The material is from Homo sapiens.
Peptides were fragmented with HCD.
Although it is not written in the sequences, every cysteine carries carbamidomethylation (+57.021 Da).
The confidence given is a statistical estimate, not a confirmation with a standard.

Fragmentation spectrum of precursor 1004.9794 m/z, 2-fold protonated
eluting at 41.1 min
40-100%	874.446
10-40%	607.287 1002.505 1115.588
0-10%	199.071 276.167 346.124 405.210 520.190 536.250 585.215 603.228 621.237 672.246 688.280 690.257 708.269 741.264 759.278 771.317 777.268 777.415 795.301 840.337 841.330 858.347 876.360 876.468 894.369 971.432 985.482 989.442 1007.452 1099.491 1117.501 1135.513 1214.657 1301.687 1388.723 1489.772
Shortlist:
* SSSEETSSVLQPGIAMETR: 0.99
Monoisotopic mass: 2007.9419 Da | Precursor error: +1.2 ppm | Explained intensity: 84% | Bond coverage: 11 of 18 | Protein match: Cyclic nucleotide-gated channel alpha-3 (CNGA3, Q16281) | Residues: 37-55 | Species: Homo sapiens | Measured neutral mass: 2007.944 Da | Residues whose order the peaks leave open: S1-E5, P12-I14, T18-R19
Peak labels: 276.17 -> y2+, 346.12 -> int SEE, 405.21 -> y3+, 520.19 -> b5+, 536.25 -> y4+, 603.23 -> b6-H2O+, 607.29 -> y5+, 621.24 -> b6+, 690.26 -> b7-H2O+, 708.27 -> b7+, 795.30 -> b8+, 874.45 -> y8+, 876.36 -> b9-H2O+, 894.37 -> b9+, 985.48 -> y9-NH3+, 989.44 -> b10-H2O+, 1002.51 -> y9+, 1007.45 -> b10+, 1115.59 -> y10+, 1117.50 -> b11-H2O+, 1135.51 -> b11+, 1214.66 -> y11+, 1301.69 -> y12+, 1388.72 -> y13+, 1489.77 -> y14+